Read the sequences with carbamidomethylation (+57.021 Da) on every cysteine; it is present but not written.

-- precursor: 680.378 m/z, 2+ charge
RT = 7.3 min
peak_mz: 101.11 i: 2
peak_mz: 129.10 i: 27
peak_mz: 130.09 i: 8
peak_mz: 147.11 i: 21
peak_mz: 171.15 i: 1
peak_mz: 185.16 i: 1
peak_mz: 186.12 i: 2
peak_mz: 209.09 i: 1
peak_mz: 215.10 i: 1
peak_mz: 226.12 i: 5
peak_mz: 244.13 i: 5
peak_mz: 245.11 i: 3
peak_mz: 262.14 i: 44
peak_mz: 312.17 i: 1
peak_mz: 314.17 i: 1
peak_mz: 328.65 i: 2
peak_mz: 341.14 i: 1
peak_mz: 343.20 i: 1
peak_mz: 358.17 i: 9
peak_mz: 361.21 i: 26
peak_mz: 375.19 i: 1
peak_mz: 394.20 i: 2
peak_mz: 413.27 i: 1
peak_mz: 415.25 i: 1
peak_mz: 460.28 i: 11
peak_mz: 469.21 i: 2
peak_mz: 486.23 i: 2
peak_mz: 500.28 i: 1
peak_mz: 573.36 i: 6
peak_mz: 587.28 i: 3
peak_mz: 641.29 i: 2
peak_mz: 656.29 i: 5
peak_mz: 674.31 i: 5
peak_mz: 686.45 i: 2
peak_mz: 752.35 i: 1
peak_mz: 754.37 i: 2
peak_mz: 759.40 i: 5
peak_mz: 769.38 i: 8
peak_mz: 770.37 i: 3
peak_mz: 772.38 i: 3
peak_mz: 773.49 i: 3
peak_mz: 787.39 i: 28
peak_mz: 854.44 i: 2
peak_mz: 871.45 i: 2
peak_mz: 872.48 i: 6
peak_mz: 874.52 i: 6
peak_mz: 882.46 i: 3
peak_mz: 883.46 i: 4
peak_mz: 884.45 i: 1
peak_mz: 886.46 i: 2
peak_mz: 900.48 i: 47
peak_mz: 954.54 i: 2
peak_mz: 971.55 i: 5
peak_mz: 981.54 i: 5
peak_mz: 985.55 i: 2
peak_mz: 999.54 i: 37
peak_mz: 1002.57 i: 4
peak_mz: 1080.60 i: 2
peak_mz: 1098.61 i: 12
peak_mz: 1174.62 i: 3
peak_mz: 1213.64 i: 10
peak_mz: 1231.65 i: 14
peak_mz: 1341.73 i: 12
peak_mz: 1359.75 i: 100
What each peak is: 101.11 is a1 | 129.10 is y1-H2O | 130.09 is y1-NH3 | 147.11 is y1 | 186.12 is b2 | 215.10 is VD internal | 226.12 is b3-NH3 | 244.13 is y2-H2O | 245.11 is y2-NH3 | 262.14 is y2 | 314.17 is VVD internal | 328.65 is b7-H2O^2 | 341.14 is b4-NH3 | 343.20 is y3-H2O | 358.17 is b4 | 361.21 is y3 | 394.20 is b8^2 | 413.27 is SLLV internal | 415.25 is TSLL internal | 460.28 is y4 | 469.21 is b5-NH3 | 486.23 is b5 | 500.28 is b10^2 | 573.36 is y5 | 587.28 is b6 | 656.29 is b7-H2O | 674.31 is b7 | 686.45 is y6 | 759.40 is a8 | 769.38 is b8-H2O | 770.37 is b8-NH3 | 787.39 is b8 | 872.48 is a9 | 874.52 is y8 | 882.46 is b9-H2O | 883.46 is b9-NH3 | 900.48 is b9 | 971.55 is a10 | 981.54 is b10-H2O | 985.55 is y9-NH3 | 999.54 is b10 | 1002.57 is y9 | 1080.60 is b11-H2O | 1098.61 is b11 | 1174.62 is y11 | 1213.64 is b12 | 1231.65 is y12 | 1359.75 is p
Peptide: KGGDQTSLLVVDK
Conf.: near certain
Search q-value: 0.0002 | Observed mass: 1358.741 Da

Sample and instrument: The proteins had been digested by trypsin. Spectrometer: Orbitrap Fusion Lumos.